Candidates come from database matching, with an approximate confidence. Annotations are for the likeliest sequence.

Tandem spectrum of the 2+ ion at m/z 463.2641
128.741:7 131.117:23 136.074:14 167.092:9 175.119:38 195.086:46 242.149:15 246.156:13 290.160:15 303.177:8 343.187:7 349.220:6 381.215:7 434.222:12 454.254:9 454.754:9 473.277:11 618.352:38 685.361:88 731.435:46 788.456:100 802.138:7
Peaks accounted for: 167.092 a2 | 175.119 y1 | 195.086 b2 | 290.160 b3-H2O | 454.254 parent-H2O²⁺ | 454.754 parent-H2O²⁺ M+1 | 618.352 y6 | 731.435 y7 | 788.456 y8
First choice: HGLGSSLVR [98%]
Modifications: none; Molecular formula: C39H68N14O12; Calculated mass: 924.5141 Da; Precursor error: -0.5 ppm; Explained intensity: 59%; Bond coverage: 4 of 8; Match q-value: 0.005; Precursor neutral mass: 924.514 Da; Order not fixed by the main ion series: G4-V8

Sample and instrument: The proteins underwent trypsin digestion. MS/MS on Orbitrap Exploris 480, fragmentation by HCD.